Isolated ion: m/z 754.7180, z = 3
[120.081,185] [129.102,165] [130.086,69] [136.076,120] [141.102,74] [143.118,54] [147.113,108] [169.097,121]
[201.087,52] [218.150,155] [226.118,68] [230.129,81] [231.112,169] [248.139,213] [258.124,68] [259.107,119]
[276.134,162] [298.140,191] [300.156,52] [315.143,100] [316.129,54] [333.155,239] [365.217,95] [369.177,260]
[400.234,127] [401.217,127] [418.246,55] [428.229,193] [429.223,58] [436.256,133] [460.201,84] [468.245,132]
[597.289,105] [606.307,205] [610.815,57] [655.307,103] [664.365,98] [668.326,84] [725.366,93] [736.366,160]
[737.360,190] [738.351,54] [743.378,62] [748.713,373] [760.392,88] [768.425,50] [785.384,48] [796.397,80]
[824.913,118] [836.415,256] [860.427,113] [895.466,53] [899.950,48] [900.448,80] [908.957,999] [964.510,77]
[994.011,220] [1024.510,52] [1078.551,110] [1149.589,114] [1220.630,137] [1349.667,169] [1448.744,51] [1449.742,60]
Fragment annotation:
y1 +K 147.113
y2 +A 218.150
y3 +F 365.217
y4 +A 436.256
y6 +VE 664.365
y8 +GD 836.415
y9 +K 964.510
y10 +N 1078.551
y11 +A 1149.589
y12 +A 1220.630
y12(2+) 610.815
y13 +E 1349.667
y14 +V 1448.744
y15(2+) +A 760.392
y16(2+) +E 824.913
y17(2+) +A 860.427
y18(2+) +P 908.957
y20(2+) +GL 994.011
b2 +QF 276.134
b3 +G 333.155
b7 743.378
y1-H2O 129.102
y1-NH3 130.086
y4-H2O 418.246
y18-H2O(2+) 899.950
y18-NH3(2+) 900.448
b2-H2O 258.124
b2-NH3 259.107
b3-H2O 315.143
b3-NH3 316.129
b4-H2O 428.229
b7-H2O 725.366
b8-H2O 796.397
b9-H2O 895.466
b10-H2O 1024.510
a2 248.139
parent-H2O(3+) 748.713
int PA-CO 141.102
int PA 169.097
int AE 201.087
int PAE 298.140
int EAV 300.156
int PAEA 369.177
int PAEAV 468.245
int PAEAVE 597.289
immonium F 120.081
y14 13C 1449.742
Candidates, best first:
#1 QFGLPAEAVEAANKGDVEAFAK 0.99
PTMs: none
Precursor mass error: -0.3 ppm
Protein match: Proteasomal ubiquitin receptor ADRM1 (ADRM1, Q16186)
Position in protein: 358-379
Neutral mass: 2261.132 Da
Residues the ladder does not order: Q1-F2, G15-D16, V17-E18

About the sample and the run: The sample was obtained from Homo sapiens. Fragmentation technique: HCD.